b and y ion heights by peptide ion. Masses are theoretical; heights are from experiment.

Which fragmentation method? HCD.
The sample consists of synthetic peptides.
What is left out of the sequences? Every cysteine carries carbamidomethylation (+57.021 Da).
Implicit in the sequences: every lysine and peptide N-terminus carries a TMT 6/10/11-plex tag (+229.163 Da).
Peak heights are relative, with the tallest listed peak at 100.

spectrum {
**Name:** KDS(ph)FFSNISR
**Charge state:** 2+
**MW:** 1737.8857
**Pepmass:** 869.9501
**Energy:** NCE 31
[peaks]
pico m/z 870.447, int. 100 y7
pico m/z 702.455, int. 60 b2
pico m/z 175.119, int. 45 y1
pico m/z 587.428, int. 26 b1
pico m/z 262.151, int. 16 y2
pico m/z 576.310, int. 14 y5
pico m/z 375.235, int. 10 y3
pico m/z 489.278, int. 10 y4
pico m/z 723.378, int. 10 y6
pico m/z 1037.445, int. 8 y8
}

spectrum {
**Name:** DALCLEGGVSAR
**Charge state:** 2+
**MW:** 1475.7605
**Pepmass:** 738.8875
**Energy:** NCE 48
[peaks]
pico m/z 345.197, int. 100 b1
pico m/z 416.234, int. 69 b2
pico m/z 175.119, int. 61 y1
pico m/z 529.318, int. 49 b3
pico m/z 689.349, int. 42 b4
pico m/z 546.299, int. 23 y6
pico m/z 246.156, int. 11 y2
pico m/z 333.188, int. 8 y3
pico m/z 802.433, int. 8 b5
pico m/z 1132.578, int. 8 y11
pico m/z 931.476, int. 6 b6
pico m/z 675.342, int. 5 y7
pico m/z 988.497, int. 5 b7
pico m/z 948.457, int. 4 y9
pico m/z 1045.519, int. 4 b8
pico m/z 432.257, int. 3 y4
pico m/z 489.278, int. 3 y5
pico m/z 788.426, int. 3 y8
pico m/z 1061.541, int. 1 y10
}

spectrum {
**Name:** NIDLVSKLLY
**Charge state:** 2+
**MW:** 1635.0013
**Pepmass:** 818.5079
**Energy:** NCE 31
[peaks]
pico m/z 727.971, int. 100 b9²⁺
pico m/z 671.429, int. 85 b8²⁺
pico m/z 572.324, int. 69 b3
pico m/z 1064.692, int. 40 y7
pico m/z 614.887, int. 36 b7²⁺
pico m/z 784.477, int. 32 b5
pico m/z 852.539, int. 30 y5
pico m/z 344.213, int. 25 b1
pico m/z 685.408, int. 22 b4
pico m/z 1179.719, int. 21 y8
pico m/z 951.608, int. 18 y6
pico m/z 457.297, int. 17 b2
pico m/z 1292.803, int. 10 y9
pico m/z 765.507, int. 9 y4
pico m/z 871.509, int. 8 b6
}

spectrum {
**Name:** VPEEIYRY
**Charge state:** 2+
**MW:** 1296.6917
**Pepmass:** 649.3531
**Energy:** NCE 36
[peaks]
pico m/z 969.468, int. 100 y7
pico m/z 329.239, int. 52 b1
pico m/z 684.377, int. 40 b4
pico m/z 797.461, int. 21 b5
pico m/z 743.372, int. 14 y5
pico m/z 614.330, int. 13 y4
pico m/z 555.334, int. 12 b3
pico m/z 960.524, int. 10 b6
pico m/z 182.081, int. 7 y1
pico m/z 558.816, int. 7 b7²⁺
pico m/z 338.182, int. 4 y2
pico m/z 872.415, int. 4 y6
pico m/z 501.246, int. 3 y3
pico m/z 485.237, int. 2 y7²⁺
}

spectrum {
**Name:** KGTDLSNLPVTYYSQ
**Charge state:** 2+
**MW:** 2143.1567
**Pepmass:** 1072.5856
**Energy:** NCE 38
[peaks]
pico m/z 587.845, int. 100 b7²⁺
pico m/z 644.387, int. 77 b8²⁺
pico m/z 1174.683, int. 25 b7
pico m/z 234.108, int. 19 y2
pico m/z 860.524, int. 18 b4
pico m/z 1287.767, int. 14 b8
pico m/z 147.076, int. 11 y1
pico m/z 692.914, int. 10 b9²⁺
pico m/z 742.448, int. 10 b10²⁺
pico m/z 587.428, int. 8 b1
pico m/z 397.172, int. 4 y3
pico m/z 792.972, int. 4 b11²⁺
pico m/z 973.608, int. 4 b5
pico m/z 1060.640, int. 4 b6
pico m/z 745.497, int. 2 b3
pico m/z 1483.888, int. 1 b10
}

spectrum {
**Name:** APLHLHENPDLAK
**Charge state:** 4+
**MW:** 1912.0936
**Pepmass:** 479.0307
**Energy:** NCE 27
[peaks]
pico m/z 677.359, int. 100 b10²⁺
pico m/z 447.313, int. 76 y2
pico m/z 571.319, int. 71 b8²⁺
pico m/z 376.276, int. 62 y1
pico m/z 451.909, int. 56 b10³⁺
pico m/z 560.397, int. 28 y3
pico m/z 381.215, int. 18 b8³⁺
pico m/z 733.901, int. 13 b11²⁺
pico m/z 514.298, int. 12 b7²⁺
pico m/z 449.777, int. 6 b6²⁺
pico m/z 386.742, int. 5 y5²⁺
pico m/z 413.566, int. 5 b9³⁺
pico m/z 224.160, int. 4 y2²⁺
pico m/z 675.424, int. 4 y4
pico m/z 761.487, int. 4 b5
pico m/z 280.702, int. 3 y3²⁺
pico m/z 324.705, int. 3 b4²⁺
pico m/z 511.344, int. 3 b3
pico m/z 648.403, int. 3 b4
pico m/z 301.207, int. 2 b1
pico m/z 489.603, int. 2 b11³⁺
pico m/z 619.846, int. 2 b9²⁺
}